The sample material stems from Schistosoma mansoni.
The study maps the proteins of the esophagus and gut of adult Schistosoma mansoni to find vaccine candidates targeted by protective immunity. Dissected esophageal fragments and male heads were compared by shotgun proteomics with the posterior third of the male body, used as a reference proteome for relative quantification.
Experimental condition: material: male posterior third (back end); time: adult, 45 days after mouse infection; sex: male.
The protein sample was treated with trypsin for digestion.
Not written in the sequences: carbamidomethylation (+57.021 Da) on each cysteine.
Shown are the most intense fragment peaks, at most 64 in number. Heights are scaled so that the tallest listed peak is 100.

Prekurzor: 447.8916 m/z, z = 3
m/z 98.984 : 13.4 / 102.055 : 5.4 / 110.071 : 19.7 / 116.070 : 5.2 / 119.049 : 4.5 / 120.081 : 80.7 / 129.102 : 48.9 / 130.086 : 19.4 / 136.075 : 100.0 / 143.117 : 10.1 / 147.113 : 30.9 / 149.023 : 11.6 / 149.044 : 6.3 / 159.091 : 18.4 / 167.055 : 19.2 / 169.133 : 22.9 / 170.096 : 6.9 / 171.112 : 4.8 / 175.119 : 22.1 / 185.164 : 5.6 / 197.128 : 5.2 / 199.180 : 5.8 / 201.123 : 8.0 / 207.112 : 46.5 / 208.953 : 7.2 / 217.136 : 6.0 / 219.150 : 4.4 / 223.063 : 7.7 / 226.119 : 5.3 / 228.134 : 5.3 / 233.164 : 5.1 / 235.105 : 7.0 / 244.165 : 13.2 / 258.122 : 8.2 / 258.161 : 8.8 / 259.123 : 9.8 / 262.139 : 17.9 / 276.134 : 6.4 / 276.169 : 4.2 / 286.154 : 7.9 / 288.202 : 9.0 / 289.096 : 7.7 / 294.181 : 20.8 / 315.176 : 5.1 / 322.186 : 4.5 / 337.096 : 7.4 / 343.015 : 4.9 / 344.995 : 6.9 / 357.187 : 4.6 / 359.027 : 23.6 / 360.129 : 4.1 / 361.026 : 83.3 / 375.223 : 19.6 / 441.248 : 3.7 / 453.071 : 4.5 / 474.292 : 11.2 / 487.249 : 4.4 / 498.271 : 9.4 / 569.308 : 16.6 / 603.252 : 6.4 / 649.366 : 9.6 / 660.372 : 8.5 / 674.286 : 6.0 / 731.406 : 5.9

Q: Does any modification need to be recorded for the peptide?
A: The answer is no.

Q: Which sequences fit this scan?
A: DKCGAAAVAGFFK (0.99)

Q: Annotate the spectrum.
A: {"120.081": "imm(F)", "129.102": "y1-H2O", "147.113": "y1", "294.181": "y2", "130.086": "y1-NH3", "569.308": "y5", "498.271": "y4", "289.096": "int(CGA)", "276.134": "int(AGF)", "603.252": "b6", "674.286": "b7", "226.119": "b2-H2O", "228.134": "int(VAG)", "276.169": "y2-H2O", "441.248": "y3"}

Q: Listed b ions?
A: b6 and b7.